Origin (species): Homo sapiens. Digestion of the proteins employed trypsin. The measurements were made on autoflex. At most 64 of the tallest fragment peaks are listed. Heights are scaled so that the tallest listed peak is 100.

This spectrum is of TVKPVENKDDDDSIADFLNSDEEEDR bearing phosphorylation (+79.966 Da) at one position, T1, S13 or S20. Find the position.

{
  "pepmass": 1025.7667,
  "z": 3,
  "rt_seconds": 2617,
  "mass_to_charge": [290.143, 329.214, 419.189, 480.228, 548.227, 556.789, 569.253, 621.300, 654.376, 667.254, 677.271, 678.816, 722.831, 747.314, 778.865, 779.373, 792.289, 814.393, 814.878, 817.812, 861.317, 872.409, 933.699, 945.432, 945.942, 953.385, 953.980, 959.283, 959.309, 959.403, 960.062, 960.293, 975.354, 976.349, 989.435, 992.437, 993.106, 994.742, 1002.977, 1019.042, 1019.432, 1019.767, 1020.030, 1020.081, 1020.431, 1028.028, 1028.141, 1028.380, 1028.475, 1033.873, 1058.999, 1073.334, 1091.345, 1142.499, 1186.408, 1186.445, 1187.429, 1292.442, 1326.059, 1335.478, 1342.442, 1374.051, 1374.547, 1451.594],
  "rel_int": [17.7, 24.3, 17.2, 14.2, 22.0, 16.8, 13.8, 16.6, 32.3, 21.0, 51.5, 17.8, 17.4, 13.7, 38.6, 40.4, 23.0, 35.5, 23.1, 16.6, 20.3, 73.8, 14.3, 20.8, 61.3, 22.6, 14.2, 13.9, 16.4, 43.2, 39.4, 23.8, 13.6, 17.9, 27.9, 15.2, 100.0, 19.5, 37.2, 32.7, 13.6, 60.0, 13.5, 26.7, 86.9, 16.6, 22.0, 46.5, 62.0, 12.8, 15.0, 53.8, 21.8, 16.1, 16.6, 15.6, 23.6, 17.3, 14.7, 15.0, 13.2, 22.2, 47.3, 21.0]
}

Fits S20, not S13: b14^2 at 778.865, b15^2 at 814.393 and y8 at 1073.334. Ion(s) b14^2 at 778.865, b15^2 at 814.393 and y8 at 1073.334: match for S20, no match for T1. Answer: S20 (TVKPVENKDDDDSIADFLNS[Phospho]DEEEDR).

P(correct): 99%
Peak annotations: 993.106 = prec-H3PO4^3, 1019.767 = prec-H2O^3, 1073.334 = y8, 677.271 = y5, 1374.547 = y23^2+i, 779.373 = b14^2+i, 778.865 = b14^2, 814.393 = b15^2, 654.376 = b6, 1020.081 = prec-NH3^3, 329.214 = b3, 792.289 = y6, 1374.051 = y23^2, 548.227 = y4, 667.254 = y10^2, 945.432 = b17^2, 861.317 = y7-H3PO4, 678.816 = b12^2, 290.143 = y2, 419.189 = y3, 1186.408 = y9, 621.300 = b11^2, 959.309 = y7, 1142.499 = b20^2, 1058.999 = b19^2, 975.354 = y16^2